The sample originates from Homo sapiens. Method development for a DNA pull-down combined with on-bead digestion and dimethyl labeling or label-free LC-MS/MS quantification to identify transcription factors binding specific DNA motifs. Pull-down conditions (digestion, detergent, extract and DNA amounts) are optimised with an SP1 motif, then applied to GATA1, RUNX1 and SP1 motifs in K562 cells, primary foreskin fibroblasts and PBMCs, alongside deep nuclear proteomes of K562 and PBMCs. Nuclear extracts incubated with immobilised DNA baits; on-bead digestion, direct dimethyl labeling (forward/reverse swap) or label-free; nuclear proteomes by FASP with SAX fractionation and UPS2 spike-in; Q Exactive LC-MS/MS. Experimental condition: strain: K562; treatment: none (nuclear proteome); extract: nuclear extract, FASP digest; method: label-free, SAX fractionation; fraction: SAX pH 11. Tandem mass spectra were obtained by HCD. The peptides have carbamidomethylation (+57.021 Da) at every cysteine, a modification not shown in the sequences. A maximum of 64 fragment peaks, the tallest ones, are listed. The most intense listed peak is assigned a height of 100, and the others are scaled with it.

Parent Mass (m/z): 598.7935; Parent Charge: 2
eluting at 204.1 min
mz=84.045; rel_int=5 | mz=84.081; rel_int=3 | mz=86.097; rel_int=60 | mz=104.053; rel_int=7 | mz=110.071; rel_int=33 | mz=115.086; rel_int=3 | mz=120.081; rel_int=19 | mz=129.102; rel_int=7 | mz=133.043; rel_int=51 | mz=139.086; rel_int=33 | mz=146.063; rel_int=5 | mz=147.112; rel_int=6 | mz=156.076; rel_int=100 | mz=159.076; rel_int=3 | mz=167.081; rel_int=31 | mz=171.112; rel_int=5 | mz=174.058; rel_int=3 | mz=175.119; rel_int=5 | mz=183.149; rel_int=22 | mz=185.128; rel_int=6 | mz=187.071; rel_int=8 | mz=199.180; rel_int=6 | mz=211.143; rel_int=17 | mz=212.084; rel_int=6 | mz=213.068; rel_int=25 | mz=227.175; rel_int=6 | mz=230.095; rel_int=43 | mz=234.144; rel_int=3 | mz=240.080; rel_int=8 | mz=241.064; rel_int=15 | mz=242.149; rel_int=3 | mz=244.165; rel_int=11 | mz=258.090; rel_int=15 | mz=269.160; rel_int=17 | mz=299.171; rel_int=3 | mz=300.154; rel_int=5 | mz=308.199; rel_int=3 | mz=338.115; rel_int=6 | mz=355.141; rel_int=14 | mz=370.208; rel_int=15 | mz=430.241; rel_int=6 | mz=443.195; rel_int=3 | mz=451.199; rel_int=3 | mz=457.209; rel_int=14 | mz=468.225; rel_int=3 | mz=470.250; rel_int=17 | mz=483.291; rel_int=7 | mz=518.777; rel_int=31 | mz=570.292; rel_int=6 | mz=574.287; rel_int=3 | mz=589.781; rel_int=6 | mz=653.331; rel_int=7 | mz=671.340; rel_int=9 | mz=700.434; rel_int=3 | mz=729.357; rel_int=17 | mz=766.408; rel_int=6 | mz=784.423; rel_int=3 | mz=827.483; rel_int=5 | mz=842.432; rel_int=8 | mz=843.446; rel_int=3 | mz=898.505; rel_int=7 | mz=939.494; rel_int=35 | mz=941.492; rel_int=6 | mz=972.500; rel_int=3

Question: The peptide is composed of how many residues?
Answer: Residues: 10.

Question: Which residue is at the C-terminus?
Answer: The residue is histidine (H).

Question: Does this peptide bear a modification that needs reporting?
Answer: The answer is no.

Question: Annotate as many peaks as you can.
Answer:
| m/z | ion |
|---|---|
| 86.097 | immonium L/I |
| 104.053 | immonium M |
| 110.071 | immonium H |
| 133.043 | a1 |
| 156.076 | y1 |
| 183.149 | PL-CO internal |
| 211.143 | PL internal |
| 230.095 | a2 |
| 240.080 | b2-H2O |
| 258.090 | b2 |
| 269.160 | y2 |
| 355.141 | b3 |
| 370.208 | y3 |
| 457.209 | PLMD internal |
| 468.225 | b4 |
| 470.250 | y8++ |
| 483.291 | y4 |
| 518.777 | y9++ |
| 570.292 | PLMDI internal |
| 589.781 | precursor-H2O++ |
| 671.340 | PLMDIT internal |
| 729.357 | y6 |
| 939.494 | y8 |

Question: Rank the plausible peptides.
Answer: CPPLMDITLH [99%]

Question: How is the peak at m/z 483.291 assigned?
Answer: Ion: y4. m/z: 483.291. Corresponds to the last 4 residues (ITLH), charge 1+.